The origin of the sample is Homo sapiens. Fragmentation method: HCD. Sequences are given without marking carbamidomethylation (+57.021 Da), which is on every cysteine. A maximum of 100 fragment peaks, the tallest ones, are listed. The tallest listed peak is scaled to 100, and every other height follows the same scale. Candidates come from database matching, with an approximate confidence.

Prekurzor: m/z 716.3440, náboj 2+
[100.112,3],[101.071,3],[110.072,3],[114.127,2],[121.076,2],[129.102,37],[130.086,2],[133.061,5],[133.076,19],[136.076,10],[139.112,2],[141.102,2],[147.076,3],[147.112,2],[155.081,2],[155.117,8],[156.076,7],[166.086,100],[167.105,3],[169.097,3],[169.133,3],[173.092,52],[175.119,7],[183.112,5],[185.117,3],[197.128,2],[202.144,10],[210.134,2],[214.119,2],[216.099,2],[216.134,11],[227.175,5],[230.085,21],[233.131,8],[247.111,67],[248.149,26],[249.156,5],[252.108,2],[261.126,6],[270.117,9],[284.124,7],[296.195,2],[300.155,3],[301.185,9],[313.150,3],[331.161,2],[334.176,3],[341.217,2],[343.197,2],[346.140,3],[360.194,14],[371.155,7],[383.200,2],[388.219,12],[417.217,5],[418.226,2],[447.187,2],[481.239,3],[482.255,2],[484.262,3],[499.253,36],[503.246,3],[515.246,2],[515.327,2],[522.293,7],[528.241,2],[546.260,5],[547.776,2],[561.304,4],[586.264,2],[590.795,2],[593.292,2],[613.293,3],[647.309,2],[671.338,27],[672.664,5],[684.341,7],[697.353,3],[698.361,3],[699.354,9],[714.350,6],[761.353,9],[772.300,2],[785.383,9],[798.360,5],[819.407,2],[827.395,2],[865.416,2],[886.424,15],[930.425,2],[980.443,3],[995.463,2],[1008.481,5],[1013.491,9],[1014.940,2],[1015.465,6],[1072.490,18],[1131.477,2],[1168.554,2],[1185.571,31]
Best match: VM[Oxidation]LGETNPADSKPG
Confidence in the match: 99%
PTMs: oxidation on M2
Calculated monoisotopic mass: 1430.6711 Da
Intensity explained: 45%
Backbone bonds with an ion: 10 of 13
Observed mass: 1430.673 Da
Fragment assignments:
| m/z | ion |
|---|---|
| 173.092 | y2 |
| 301.185 | y3 |
| 388.219 | y4 |
| 503.246 | y5 |
| 671.338 | y7 |
| 785.383 | y8 |
| 886.424 | y9 |
| 1015.465 | y10 |
| 1072.490 | y11 |
| 1185.571 | y12 |
| 593.292 | y12^2 |
| 247.111 | b2 |
| 360.194 | b3 |
| 417.217 | b4 |
| 546.260 | b5 |
| 647.309 | b6 |
| 761.353 | b7 |
| 155.081 | y2-H2O |
| 1168.554 | y12-NH3 |
| 183.112 | b2-CH4SO |
| 296.195 | b3-CH4SO |
| 528.241 | b5-H2O |
| 697.353 | b7-CH4SO |
| 684.341 | parent-CH4SO^2 |
| 284.124 | int. PAD |
| 300.155 | int. LGE |
| 313.150 | int. TNP |
| 331.161 | int. DSK |
| 371.155 | int. PADS |
| 447.187 | int. M[Oxidation]LGE |
| 499.253 | int. PADSK |